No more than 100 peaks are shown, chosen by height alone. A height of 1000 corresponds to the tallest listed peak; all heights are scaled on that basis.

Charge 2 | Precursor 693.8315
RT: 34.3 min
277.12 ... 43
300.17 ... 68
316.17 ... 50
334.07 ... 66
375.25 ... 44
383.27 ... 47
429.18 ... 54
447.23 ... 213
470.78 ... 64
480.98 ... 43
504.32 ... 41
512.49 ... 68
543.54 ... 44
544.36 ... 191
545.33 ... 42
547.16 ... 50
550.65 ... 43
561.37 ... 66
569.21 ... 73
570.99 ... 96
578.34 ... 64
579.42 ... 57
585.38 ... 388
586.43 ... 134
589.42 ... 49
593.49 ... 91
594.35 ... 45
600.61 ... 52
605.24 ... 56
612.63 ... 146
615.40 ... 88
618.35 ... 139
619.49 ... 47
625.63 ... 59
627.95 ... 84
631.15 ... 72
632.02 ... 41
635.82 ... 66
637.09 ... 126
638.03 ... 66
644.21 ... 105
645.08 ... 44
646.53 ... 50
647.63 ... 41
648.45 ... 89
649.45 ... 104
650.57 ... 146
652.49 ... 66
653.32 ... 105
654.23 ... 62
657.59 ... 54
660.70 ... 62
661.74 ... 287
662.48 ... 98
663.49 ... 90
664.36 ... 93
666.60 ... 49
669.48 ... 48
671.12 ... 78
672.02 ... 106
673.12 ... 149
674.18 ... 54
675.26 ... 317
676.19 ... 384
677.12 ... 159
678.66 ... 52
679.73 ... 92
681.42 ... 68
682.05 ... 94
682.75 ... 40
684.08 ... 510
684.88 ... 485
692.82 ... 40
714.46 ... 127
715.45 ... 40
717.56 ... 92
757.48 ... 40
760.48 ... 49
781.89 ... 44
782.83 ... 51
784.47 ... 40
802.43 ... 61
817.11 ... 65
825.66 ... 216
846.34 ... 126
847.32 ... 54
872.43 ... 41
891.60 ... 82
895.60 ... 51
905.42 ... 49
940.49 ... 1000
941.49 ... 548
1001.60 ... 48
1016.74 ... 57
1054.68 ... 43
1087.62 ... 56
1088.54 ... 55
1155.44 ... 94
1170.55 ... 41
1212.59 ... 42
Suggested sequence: IGEM(ox)PEEPLAER (firm)
Modifications: oxidation on M4
Chemical formula: C58H95N15O22S
Calculated mass: 1385.6497 Da
Precursor mass error: -0.9 ppm
Intensity explained: 28%
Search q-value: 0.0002
Measured neutral mass: 1385.648 Da
Stretches of unproven order: I1-E3, P8-L9, A10-E11
Ions assigned: 300.17 b3, 375.25 y3, 429.18 b4-H2O, 447.23 b4, 544.36 b5, 545.33 b5 13C, 585.38 y5, 586.43 y5 13C, 714.46 y6, 715.45 y6 13C, 802.43 b7, 940.49 y8, 941.49 y8 13C, 1087.62 y9, 1212.59 b11

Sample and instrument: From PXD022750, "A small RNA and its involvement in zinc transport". Sample organism: Haloferax volcanii. The study characterises the small RNA s479 of the halophilic archaeon Haloferax volcanii by comparing a s479 deletion strain with the wild type. Triplicate cultures of each strain were split into cytosolic and membrane fractions, and each fraction was analysed by label-free GeLC-MS/MS to find proteins under s479 control. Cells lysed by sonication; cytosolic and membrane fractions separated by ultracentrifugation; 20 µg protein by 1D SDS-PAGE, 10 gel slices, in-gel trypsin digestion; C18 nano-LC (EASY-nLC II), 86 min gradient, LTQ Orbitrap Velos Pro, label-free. Sample conditions: strain: H66; genotype: wild type; material: cells; extract: cytosolic fraction; medium: Hv-Ca medium with uracil; time: exponential phase (OD650 0.6-0.74). The sample was digested using trypsin. Fragmentation was carried out by CID, with LTQ Orbitrap Velos as the instrument. MS2 resolution: low (0.5 m/z tolerance).